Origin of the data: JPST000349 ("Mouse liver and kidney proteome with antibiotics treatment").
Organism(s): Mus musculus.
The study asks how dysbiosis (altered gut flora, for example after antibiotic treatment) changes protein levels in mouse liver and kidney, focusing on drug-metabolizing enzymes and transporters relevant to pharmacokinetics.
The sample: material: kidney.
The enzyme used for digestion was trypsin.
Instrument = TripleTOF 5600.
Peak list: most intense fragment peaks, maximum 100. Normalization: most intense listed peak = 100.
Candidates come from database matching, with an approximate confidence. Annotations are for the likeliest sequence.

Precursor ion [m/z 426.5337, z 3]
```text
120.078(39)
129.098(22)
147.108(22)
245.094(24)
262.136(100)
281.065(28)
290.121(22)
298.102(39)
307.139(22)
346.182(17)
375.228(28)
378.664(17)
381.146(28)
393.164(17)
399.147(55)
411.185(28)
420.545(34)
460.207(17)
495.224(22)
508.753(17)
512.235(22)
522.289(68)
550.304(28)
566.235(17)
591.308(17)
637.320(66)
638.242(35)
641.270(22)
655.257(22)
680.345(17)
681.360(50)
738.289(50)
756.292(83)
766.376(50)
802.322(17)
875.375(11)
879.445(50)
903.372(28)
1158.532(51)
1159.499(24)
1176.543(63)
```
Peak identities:
* 262.136 = y2 +DK
* 375.228 = y3 +L
* 522.289 = y4 +F
* 637.320 = y5 +D
* 766.376 = y6 +E
* 879.445 = y7 +L
* 508.753 = y8(2+) +H
* 1176.543 = y9 +C(+57.02)
* 399.147 = b3 +TC(+57.02)H
* 512.235 = b4 +L
* 641.270 = b5 +E
* 756.292 = b6 +D
* 903.372 = b7 +F
* 566.235 = b9(2+) +LD
* 1158.532 = y9-H2O
* 1159.499 = y9-NH3
* 738.289 = b6-H2O
* 875.375 = a7
* 120.078 = imm(F)
Shortlist:
1. TC(+57.02)HLEDFLDK, probability 99%
Modifications: carbamidomethylation on C2
Bonds covered: 9 of 9
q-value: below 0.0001
Protein match: Sodium-dependent neutral amino acid transporter B(0)AT3 (Slc6a18, O88576)
Residues: 367-376
Order taken from the database: none